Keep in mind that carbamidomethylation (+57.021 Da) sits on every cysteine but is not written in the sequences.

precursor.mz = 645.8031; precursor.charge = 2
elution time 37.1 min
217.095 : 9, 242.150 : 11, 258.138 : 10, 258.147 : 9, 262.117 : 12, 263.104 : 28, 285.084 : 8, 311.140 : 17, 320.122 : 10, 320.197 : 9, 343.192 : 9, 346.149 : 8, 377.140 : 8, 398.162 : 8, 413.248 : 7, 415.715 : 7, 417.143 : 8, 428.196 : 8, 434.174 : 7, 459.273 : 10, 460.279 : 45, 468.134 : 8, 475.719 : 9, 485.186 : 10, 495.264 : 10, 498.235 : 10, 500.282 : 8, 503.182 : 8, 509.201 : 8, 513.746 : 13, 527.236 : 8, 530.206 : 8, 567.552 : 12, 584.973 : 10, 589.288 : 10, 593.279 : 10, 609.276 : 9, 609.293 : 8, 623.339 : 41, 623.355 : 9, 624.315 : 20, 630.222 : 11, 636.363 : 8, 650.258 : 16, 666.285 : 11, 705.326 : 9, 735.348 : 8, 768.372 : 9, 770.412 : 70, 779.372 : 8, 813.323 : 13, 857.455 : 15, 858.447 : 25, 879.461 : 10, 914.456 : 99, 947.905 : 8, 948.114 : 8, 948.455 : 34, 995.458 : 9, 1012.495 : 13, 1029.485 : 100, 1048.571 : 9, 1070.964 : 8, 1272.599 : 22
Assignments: 1029.49 is y9, 914.46 is y8, 770.41 is y6, 460.28 is y4, 623.34 is y5, 263.10 is int(FD), 311.14 is int(FY), 650.26 is b7-H2O, 857.46 is y7, 813.32 is b8-H2O, 262.12 is b3, 320.12 is int(GFD), 258.15 is y2-H2O, 377.14 is b4, 503.18 is b6-H2O, 434.17 is b5
Leading candidate: GGFDGSFYALEK, 0.99
Formula: C60H83N13O19 | Calculated mass: 1289.5928 Da | Mass error: -0.9 ppm | Bond coverage: 6 of 11 | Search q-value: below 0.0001 | Source protein: Protein tyrosine phosphatase CtpA (ctpA, A0A0H3C5L5) | Position in protein: 68-79 | Protein's organism: Caulobacter vibrioides | Observed mass: 1289.592 Da

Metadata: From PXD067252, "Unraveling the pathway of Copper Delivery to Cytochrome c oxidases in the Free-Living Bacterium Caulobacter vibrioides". organism=Caulobacter vibrioides NA1000. Experimental condition: strain: NA1000; material: whole cells. Protein cleavage by trypsin. Analysis was carried out on timsTOF Pro.